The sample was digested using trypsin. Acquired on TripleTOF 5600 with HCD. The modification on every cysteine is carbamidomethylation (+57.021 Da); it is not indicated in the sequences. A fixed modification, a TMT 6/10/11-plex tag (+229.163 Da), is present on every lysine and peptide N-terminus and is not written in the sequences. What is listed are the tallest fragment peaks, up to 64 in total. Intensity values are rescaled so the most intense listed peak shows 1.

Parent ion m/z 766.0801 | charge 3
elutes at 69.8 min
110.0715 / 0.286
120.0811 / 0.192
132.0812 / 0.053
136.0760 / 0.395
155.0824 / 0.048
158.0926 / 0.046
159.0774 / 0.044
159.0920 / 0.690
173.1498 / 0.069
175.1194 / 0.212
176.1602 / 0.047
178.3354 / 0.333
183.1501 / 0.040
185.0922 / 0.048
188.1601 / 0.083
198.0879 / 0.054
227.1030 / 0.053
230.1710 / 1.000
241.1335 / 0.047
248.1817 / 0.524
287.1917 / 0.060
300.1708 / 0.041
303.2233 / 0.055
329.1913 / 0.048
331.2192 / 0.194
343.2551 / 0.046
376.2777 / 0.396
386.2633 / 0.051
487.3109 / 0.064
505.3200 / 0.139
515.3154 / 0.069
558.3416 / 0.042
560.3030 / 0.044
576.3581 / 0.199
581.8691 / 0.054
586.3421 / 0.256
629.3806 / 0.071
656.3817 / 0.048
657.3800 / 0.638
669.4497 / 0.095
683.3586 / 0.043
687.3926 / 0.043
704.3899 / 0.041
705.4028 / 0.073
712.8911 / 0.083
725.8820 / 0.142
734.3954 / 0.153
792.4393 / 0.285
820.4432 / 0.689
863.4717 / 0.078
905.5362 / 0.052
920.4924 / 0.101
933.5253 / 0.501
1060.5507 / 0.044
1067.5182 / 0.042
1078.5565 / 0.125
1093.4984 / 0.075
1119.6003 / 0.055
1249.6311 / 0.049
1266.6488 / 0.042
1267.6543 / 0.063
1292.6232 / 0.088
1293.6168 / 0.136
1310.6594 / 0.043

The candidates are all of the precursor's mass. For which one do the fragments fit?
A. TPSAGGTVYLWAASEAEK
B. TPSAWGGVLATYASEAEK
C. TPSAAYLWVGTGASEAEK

Option: C; peptide: TPSAAYLWVGTGASEAEK. Ion types: b and y; matched: 8 for A, 9 for B and 14 for C.

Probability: 99%
Interpreted peaks: imm Y (136.08), int. SA (159.08), imm W (159.09), int. PS (185.09), intact tag (230.17), int. LW (300.17), a1 (303.22), b1 (331.22), y1 (376.28), a3 (487.31), y2 (505.32), y3-H2O (558.34), y3 (576.36), b4 (586.34), a5 (629.38), b5 (657.38), y4-H2O (687.39), y4 (705.40), y5 (792.44), b6 (820.44), y6 (863.47), a7 (905.54), y7 (920.49), b7 (933.53), y9-H2O (1060.55), y9 (1078.56), b8 (1119.60)